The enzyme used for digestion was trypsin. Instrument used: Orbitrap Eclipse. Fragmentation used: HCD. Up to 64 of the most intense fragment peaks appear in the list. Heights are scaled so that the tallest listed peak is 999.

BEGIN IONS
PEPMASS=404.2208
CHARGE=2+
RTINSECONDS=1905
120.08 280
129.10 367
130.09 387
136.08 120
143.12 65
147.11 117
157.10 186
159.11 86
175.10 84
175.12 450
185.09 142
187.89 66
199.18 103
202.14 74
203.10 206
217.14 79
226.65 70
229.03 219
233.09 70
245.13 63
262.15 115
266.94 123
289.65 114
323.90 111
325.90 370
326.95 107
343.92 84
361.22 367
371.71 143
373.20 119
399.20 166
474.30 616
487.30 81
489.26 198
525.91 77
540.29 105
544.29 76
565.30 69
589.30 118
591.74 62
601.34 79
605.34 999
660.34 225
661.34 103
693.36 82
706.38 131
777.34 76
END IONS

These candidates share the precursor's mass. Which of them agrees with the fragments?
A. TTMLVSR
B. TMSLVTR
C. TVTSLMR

Best fit: A
b and y ion matches: 7 for A, 3 for B and 2 for C.

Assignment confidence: confident
Marked peaks:
175.12: y1
185.09: b2-H2O
203.10: b2
245.13: y2-NH3
262.15: y2
361.22: y3
474.30: y4
605.34: y5
706.38: y6